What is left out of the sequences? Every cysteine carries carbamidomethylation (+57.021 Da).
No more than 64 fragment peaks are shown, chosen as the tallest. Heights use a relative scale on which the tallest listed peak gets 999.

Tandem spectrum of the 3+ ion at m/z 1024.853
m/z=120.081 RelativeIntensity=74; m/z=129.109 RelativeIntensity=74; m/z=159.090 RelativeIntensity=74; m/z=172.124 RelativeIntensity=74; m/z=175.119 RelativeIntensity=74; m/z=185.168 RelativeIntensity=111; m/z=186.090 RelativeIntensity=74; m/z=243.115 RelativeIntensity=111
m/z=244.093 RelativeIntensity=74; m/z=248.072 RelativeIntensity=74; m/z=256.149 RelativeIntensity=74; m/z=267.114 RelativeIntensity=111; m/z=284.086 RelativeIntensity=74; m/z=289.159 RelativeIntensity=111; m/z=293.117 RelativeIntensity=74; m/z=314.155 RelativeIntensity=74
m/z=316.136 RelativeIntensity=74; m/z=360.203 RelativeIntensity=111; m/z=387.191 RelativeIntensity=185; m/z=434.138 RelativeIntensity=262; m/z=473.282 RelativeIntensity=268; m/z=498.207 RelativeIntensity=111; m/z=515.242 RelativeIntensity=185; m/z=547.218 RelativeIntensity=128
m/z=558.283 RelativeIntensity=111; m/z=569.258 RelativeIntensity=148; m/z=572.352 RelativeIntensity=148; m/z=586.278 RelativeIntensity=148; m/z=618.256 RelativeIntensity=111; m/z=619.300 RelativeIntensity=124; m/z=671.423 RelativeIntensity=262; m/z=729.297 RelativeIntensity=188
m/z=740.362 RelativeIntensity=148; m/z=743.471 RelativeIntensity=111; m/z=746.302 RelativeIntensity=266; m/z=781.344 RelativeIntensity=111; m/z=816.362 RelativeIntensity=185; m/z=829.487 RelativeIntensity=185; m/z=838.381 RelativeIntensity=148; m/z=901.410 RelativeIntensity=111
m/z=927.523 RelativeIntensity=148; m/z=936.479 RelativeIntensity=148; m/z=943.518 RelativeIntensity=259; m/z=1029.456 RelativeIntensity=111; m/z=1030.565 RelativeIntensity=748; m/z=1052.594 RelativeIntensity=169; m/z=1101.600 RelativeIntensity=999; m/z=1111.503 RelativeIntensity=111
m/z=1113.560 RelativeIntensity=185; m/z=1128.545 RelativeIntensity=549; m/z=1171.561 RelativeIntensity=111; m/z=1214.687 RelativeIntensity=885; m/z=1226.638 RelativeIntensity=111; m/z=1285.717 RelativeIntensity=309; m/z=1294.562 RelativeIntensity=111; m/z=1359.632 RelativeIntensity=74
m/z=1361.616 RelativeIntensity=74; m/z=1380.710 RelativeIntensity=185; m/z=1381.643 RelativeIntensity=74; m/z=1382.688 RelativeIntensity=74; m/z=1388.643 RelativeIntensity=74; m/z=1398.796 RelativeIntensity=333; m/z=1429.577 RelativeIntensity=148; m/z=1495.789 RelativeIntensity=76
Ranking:
1. TAVENACPSVVSCADILAIASNSAVVLAGGR (confidence 99%)
Modifications: only the fixed ones | Chemical formula: C128H218N38O45S2 | Monoisotopic mass: 3071.5380 Da | Cleavages seen: 18 of 30 | Protein: Peroxidase (E6C27_scaffold231G00150, A0A5A7UNQ2) | Position in protein: 110-140 | Organism: Cucumis melo | Observed mass: 3071.537 Da | Residues the ladder does not order: T1-N5, P8-V10, S12-I16, S23-A24
Peaks accounted for: y1 = 175.119 | internal EN = 244.093 | y3 = 289.159 | y4 = 360.203 | y5 = 473.282 | b5 = 515.242 | a6 = 558.283 | b6-17 = 569.258 | y6 = 572.352 | b6 = 586.278 | y7 = 671.423 | b7-17 = 729.297 | b7 = 746.302 | y9 = 829.487 | y10 = 943.518 | b10 = 1029.456 | y11 = 1030.565 | y12 = 1101.600 | b11-17 = 1111.503 | b11 = 1128.545 | y13 = 1214.687 | y14 = 1285.717 | y15 = 1398.796

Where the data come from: Source species: Cucumis melo var. momordica. Recorded for this sample: material: phloem sap extracellular vesicles. Digestion of the proteins employed trypsin. Measured on TripleTOF 5600.